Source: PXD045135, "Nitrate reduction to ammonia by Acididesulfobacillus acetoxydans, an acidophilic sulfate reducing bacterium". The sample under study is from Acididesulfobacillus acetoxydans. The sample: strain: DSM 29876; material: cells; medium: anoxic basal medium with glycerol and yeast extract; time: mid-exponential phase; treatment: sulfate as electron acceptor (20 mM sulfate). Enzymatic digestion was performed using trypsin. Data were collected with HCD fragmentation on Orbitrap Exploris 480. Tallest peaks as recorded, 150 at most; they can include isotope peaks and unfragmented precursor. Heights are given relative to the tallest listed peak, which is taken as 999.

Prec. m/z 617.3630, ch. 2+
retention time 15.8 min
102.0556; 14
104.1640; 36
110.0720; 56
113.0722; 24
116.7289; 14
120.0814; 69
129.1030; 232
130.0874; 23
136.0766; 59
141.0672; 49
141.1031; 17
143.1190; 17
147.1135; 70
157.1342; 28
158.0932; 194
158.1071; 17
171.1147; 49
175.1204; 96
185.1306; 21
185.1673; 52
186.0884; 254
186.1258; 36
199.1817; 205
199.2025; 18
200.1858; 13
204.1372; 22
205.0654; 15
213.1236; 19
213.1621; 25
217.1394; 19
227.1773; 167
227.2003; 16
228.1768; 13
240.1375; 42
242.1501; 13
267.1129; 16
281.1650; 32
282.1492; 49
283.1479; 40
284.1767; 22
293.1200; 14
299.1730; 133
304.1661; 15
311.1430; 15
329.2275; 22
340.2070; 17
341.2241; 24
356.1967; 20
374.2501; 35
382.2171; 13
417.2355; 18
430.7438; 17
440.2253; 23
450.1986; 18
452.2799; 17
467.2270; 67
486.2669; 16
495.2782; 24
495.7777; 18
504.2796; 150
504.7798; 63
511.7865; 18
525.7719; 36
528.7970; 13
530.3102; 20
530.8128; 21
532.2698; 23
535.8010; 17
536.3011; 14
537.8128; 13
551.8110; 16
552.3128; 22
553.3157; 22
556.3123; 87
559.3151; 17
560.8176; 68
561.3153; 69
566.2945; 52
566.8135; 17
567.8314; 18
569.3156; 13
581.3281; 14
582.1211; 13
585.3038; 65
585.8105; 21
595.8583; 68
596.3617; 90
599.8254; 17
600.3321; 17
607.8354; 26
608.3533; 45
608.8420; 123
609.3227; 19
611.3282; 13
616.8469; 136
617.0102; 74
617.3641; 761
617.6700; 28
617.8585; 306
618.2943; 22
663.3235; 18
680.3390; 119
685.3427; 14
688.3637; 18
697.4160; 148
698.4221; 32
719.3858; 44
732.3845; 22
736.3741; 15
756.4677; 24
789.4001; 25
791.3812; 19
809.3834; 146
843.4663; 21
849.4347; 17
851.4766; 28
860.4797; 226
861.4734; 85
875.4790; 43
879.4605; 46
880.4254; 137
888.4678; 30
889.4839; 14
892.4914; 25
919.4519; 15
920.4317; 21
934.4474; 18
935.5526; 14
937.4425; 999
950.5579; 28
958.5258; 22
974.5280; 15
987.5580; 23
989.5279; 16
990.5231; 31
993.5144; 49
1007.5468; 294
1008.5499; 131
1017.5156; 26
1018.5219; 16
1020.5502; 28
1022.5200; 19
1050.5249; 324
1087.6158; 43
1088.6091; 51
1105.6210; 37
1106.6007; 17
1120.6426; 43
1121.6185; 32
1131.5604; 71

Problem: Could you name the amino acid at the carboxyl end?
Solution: K = lysine.

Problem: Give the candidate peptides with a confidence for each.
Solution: ILFYTGRVHK - 99%

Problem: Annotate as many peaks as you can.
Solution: 110.0720 [imm H], 120.0814 [imm F], 129.1030 [y(1)-H2O], 130.0874 [y(1)-NH3], 136.0766 [imm Y], 147.1135 [y(1)], 199.1817 [a(2)], 200.1858 [a(2) isotope], 227.1773 [b(2)], 284.1767 [y(2)], 340.2070 [y(6)-H2O++], 374.2501 [b(3)], 417.2355 [b(7)-H2O++], 430.7438 [y(7)++], 495.2782 [y(8)-H2O++], 495.7777 [y(8)-H2O++ isotope], 504.2796 [y(8)++], 504.7798 [y(8)++ isotope], 535.8010 [b(9)-NH3++], 536.3011 [b(9)-NH3++ isotope], 551.8110 [y(9)-H2O++], 552.3128 [y(9)-NH3++], 560.8176 [y(9)++], 561.3153 [y(9)++ isotope], 596.3617 [y(5)], 608.3533 [prec-H2O++], 608.8420 [prec-NH3++], 617.3641 [prec++], 697.4160 [y(6)], 698.4221 [y(6) isotope], 843.4663 [y(7)-NH3], 851.4766 [b(7)], 860.4797 [y(7)], 950.5579 [b(8)], 989.5279 [y(8)-H2O], 990.5231 [y(8)-NH3], 1007.5468 [y(8)], 1008.5499 [y(8) isotope], 1087.6158 [b(9)], 1120.6426 [y(9)]
Probably mixed in: NALGAENVYER [z=2] - 175.1204 [y(1)], 186.0884 [b(2)], 299.1730 [b(3)], 304.1661 [y(2)], 356.1967 [b(4)], 467.2270 [y(3)], 566.2945 [y(4)], 680.3390 [y(5)], 809.3834 [y(6)], 880.4254 [y(7)], 937.4425 [y(8)], 1050.5249 [y(9)]